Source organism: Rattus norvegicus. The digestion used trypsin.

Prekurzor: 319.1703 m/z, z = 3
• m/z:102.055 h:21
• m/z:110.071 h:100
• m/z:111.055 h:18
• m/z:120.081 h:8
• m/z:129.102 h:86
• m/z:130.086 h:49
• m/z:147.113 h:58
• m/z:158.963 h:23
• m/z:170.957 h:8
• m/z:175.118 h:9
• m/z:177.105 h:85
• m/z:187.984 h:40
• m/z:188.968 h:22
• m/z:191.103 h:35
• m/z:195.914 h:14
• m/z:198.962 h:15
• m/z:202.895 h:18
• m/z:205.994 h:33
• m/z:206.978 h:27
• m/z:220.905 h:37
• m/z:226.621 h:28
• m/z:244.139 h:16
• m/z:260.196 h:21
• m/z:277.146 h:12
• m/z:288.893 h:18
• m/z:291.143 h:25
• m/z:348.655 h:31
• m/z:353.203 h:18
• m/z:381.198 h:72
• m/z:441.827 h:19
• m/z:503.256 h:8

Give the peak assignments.
147.113 -> y1 +K, 260.196 -> y2 +L, 244.139 -> b2 +RS, 381.198 -> b3 +H, 191.103 -> b3++, 226.621 -> b4++ +A, 291.143 -> b5++ +E, 348.655 -> b6++ +D, 129.102 -> y1-H2O, 130.086 -> y1-NH3, 353.203 -> a3, 102.055 -> Imm-E, 110.071 -> Imm-H

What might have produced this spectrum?
RSHAEDLK [firm]

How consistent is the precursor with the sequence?
m/z (calc) = 319.1700; error = +0.8 ppm.

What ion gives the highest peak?
Identity of m/z 110.071: Imm-H - the immonium ion of histidine.

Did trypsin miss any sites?
The chain stayed uncut after R1, which makes 1.

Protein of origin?
Band 3 anion transport protein (Slc4a1, P23562), residues 175 to 182; number of other genes with the same peptide: 1.